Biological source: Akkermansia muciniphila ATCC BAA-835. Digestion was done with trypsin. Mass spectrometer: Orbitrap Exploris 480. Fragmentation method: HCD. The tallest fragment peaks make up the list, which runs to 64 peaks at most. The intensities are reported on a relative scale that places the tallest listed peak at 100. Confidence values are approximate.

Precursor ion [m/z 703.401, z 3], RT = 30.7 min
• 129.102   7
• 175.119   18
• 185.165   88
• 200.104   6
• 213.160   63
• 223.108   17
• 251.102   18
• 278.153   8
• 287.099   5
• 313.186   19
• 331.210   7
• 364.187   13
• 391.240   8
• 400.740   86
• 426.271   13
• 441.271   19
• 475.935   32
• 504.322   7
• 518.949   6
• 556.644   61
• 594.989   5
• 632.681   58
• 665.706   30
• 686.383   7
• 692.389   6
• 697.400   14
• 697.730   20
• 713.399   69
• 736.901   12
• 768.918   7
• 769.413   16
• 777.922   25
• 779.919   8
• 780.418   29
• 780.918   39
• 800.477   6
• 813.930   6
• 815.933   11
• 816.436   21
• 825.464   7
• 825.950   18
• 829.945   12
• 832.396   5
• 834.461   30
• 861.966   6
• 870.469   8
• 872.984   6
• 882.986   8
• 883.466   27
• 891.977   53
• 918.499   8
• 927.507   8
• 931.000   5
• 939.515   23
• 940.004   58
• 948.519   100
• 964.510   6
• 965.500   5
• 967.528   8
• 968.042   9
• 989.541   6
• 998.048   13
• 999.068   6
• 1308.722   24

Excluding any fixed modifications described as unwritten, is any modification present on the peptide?
No reportable modification.

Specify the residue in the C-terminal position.
R, that is, arginine.

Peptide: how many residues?
19 residues.

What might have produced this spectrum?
{"LVLDIEPGSRLDAIREGVR": "99%"}

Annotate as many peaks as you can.
- y1, 175.119
- a2, 185.165
- b2, 213.160
- y3, 331.210
- y7++, 400.740
- b4, 441.271
- y16+++, 594.989
- y17+++, 632.681
- y18+++, 665.706
- precursor-H2O+++, 697.400
- precursor-NH3+++, 697.730
- y13++, 713.399
- y14-H2O++, 768.918
- y14-NH3++, 769.413
- y14++, 777.922
- y7, 800.477
- y15-H2O++, 825.464
- y15-NH3++, 825.950
- y15++, 834.461
- y16-NH3++, 883.466
- y16++, 891.977
- y17-H2O++, 939.515
- y17-NH3++, 940.004
- y17++, 948.519
- y18-NH3++, 989.541
- y18++, 998.048
- b12, 1308.722